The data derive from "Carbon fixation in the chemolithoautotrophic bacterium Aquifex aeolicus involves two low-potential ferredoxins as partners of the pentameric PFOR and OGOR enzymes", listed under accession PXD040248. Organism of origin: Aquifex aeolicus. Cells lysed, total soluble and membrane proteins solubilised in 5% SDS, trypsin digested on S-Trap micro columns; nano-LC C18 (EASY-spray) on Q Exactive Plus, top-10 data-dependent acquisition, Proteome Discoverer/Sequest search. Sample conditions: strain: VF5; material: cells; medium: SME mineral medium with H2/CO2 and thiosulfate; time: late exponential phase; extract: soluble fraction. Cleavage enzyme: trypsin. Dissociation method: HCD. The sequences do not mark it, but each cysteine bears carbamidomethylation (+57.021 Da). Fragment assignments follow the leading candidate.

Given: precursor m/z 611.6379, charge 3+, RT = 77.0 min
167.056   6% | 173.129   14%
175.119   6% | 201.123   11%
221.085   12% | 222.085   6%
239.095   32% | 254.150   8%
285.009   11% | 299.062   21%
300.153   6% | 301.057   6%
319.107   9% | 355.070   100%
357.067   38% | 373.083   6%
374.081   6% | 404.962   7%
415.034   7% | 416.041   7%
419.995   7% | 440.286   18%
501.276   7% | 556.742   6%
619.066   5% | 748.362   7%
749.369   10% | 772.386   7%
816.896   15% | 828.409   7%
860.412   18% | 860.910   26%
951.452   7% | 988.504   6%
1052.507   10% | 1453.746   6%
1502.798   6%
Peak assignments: [(173.129, "a(2)"), (175.119, "y(1)"), (201.123, "b(2)"), (254.150, "b(3)-H2O"), (816.896, "y(14)++"), (828.409, "y(15)-CH4SO++"), (860.412, "y(15)++"), (860.910, "y(15)++ 13C"), (951.452, "y(8)"), (988.504, "y(9)-CH4SO"), (1052.507, "y(9)")]
Leading candidate: ISACLHVTTETANLM[Oxidation]R (90%)
Modified residues: oxidation on M15 | Elemental formula: C75H129N23O26S2 | Calculated monoisotopic mass: 1831.8921 Da | Cleavages seen: 5 of 15 | Source protein: Adenosylhomocysteinase (ahcY, O67240) | Location: 46-61 | Organism: Aquifex aeolicus | Measured neutral mass: 1831.892 Da | Residues the ladder does not order: A3-V7, T9-M15